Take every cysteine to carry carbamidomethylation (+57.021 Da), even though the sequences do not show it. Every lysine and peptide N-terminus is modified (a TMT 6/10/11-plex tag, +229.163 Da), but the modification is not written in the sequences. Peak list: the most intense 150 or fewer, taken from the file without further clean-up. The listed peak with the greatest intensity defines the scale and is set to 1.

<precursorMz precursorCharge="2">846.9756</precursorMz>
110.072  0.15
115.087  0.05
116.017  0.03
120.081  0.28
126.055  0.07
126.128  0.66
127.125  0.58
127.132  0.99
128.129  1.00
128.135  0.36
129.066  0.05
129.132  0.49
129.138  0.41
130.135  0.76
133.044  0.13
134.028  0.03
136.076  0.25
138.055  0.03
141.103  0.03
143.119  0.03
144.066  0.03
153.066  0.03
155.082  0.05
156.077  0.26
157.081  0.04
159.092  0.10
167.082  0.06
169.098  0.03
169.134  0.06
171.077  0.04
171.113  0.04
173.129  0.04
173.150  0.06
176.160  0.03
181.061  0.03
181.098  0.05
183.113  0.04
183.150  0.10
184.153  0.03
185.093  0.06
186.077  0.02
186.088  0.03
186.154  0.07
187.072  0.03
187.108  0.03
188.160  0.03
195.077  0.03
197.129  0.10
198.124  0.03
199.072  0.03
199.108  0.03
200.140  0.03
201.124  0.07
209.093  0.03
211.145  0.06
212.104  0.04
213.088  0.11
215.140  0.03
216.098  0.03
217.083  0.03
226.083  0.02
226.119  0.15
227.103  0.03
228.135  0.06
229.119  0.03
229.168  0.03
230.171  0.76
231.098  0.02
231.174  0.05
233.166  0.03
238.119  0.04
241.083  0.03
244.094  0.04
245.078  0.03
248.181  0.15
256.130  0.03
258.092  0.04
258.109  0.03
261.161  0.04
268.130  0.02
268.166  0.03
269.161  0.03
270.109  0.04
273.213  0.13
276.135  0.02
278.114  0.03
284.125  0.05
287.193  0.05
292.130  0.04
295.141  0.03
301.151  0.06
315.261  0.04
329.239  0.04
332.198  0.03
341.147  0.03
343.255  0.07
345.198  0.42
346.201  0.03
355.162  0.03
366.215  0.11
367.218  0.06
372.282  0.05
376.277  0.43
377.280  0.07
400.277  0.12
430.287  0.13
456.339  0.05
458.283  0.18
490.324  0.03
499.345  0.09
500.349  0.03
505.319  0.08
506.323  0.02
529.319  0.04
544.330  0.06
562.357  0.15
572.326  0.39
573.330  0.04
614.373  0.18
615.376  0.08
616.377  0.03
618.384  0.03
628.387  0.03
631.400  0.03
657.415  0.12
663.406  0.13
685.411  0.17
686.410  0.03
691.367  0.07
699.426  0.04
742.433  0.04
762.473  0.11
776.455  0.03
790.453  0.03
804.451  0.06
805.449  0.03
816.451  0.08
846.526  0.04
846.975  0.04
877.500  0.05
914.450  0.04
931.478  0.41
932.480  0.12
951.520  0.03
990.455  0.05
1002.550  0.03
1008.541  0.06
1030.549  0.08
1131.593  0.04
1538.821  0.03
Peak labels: 126.128 is tag reporter; 127.125 is tag reporter; 127.132 is tag reporter; 128.129 is tag reporter; 128.135 is tag reporter; 129.132 is tag reporter; 129.138 is tag reporter; 130.135 is tag reporter; 159.092 is imm(W); 230.171 is cleaved tag; 231.174 is cleaved tag isotope; 345.198 is b1; 346.201 is b1 isotope; 376.277 is y1; 377.280 is y1 isotope; 430.287 is a2; 458.283 is b2; 544.330 is a3; 562.357 is y2; 572.326 is b3; 573.330 is b3 isotope; 657.415 is a4; 663.406 is y3; 685.411 is b4; 686.410 is b4 isotope; 762.473 is y4; 816.451 is b5; 846.975 is precursor++; 877.500 is y5; 914.450 is b6-NH3; 931.478 is b6; 932.480 is b6 isotope; 1002.550 is a7; 1008.541 is y6; 1030.549 is b7; 1131.593 is b8
Proposed sequence: DLNLMN[+0.9840]VTWK
Est. probability: 99%
Modifications: deamidation on N6
Chemical formula: C71[13C]8H127N15[15N]2O21S
Monoisotopic mass: 1691.9322 Da
Share of listed intensity explained: 61%
Bond coverage: 9 of 9
Protein match: Embigin (Emb, P21995)
Protein's organism: Mus musculus
Measured neutral mass: 1691.937 Da
Order not fixed by the main ion series: none

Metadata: Sample from Mus musculus. Conditions of this sample: strain: C57BL/6J; material: pancreatic islets.